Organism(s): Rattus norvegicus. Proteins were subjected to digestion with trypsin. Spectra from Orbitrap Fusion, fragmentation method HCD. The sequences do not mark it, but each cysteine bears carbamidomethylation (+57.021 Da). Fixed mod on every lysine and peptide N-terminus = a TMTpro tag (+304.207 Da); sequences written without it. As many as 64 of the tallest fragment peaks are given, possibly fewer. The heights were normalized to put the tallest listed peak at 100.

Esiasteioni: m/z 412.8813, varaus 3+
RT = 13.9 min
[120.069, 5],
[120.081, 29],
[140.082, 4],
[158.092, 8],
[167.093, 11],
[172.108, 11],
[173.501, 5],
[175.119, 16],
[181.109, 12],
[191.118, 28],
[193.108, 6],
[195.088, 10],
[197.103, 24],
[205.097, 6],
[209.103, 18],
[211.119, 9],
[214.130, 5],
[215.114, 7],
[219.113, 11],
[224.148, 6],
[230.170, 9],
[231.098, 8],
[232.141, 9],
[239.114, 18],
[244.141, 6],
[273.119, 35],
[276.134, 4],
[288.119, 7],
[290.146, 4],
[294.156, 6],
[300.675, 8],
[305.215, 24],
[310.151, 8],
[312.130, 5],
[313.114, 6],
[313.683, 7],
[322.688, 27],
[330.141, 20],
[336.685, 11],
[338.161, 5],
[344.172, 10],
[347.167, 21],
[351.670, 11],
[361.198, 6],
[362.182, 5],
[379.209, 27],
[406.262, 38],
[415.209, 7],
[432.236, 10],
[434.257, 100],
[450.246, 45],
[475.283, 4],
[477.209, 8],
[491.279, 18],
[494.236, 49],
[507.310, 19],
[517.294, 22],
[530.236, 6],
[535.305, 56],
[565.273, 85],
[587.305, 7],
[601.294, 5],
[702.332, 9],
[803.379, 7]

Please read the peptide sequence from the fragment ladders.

Precursor m/z 412.8813, charge 3+, neutral mass 1235.622 Da.

In the y series, reading runs from the C-terminus and begins at water plus a proton (19.018):
y2 290.146: +271.128 = a gap that could be D + R
y3 347.167: +57.021 = G
y4 494.236: +147.069 = F
y5 565.273: +71.037 = A
y6 702.332: +137.059 = H
y7 803.379: +101.047 = T
The whole peptide (MH+) lies 433.25 above the last y ion, matching E with the terminal +304.21

b ladder, read from the N-terminal end, beginning with a proton (1.007):
b1 434.257: +433.250 = E with the terminal +304.21
b2 535.305: +101.048 = T

Reading, N- to C-terminus: ETHAFG<271.128> (unresolved stretches are given as masses).

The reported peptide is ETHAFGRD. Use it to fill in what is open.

The gap of 271.128 is RD, calculated 271.128.
Peptide mass: 1235.622 Da (calculated).

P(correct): 0.99
Explained peaks: 290.146 = y2, 347.167 = y3, 494.236 = y4, 565.273 = y5, 702.332 = y6, 351.670 = y6++, 803.379 = y7, 434.257 = b1, 535.305 = b2, 336.685 = b3++, 273.119 = y2-NH3, 330.141 = y3-NH3, 477.209 = y4-NH3, 517.294 = b2-H2O, 406.262 = a1, 507.310 = a2, 181.109 = int HA-CO, 191.118 = int AF-CO, 205.097 = int FG, 209.103 = int HA, 211.119 = int TH-CO, 214.130 = int GR, 219.113 = int AF, 239.114 = int TH, 276.134 = int AFG, 310.151 = int THA, 361.198 = int FGR, 432.236 = int AFGR, 120.081 = imm(F), 305.215 = intact tag